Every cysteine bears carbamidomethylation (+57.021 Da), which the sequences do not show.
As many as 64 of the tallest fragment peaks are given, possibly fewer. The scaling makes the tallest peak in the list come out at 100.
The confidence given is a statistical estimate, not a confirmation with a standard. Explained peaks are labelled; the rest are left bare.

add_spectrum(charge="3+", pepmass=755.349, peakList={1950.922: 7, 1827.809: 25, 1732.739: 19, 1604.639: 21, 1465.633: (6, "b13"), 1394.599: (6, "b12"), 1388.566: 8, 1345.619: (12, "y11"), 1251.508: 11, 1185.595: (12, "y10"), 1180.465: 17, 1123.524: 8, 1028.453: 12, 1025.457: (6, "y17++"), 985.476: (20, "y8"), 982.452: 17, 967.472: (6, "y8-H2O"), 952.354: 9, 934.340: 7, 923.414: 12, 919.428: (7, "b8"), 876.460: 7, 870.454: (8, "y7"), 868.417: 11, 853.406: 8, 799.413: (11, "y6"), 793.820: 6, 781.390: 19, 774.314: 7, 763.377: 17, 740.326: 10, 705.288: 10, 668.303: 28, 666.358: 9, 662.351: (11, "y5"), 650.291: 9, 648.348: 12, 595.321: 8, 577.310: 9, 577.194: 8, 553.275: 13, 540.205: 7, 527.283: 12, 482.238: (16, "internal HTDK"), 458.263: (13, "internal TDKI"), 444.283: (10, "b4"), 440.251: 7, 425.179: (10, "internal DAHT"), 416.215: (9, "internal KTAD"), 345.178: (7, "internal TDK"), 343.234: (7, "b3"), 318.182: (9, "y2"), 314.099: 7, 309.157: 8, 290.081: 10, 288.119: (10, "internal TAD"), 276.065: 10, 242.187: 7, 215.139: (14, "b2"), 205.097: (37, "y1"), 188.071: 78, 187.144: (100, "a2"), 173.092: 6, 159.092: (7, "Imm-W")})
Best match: TIKTADCECSIDAHTDKIW
Probability correct: 99%
Modified residues: only the fixed ones
Formula: C95H150N26O34S2
Explained intensity: 41%
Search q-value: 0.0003
Protein's organism: Caenorhabditis elegans
Stretches of unproven order: T1-I2, A5-E8, S10-I11, T15-K17

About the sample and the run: Biological source: Caenorhabditis elegans. The sample: strain: syp-4::ha(ie29); gfp::cosa-1(meIs8); genotype: HA-tagged SYP-4, GFP-tagged COSA-1; material: meiotic nuclei from germline; time: young adult (48 hours after L1); medium: peptone-enriched nematode growth medium with E. coli OP50; treatment: bait: anti-HA antibody (SYP-4::HA); extract: anti-HA immunoprecipitation, in-gel digestion. The protein sample was treated with chymotrypsin for digestion.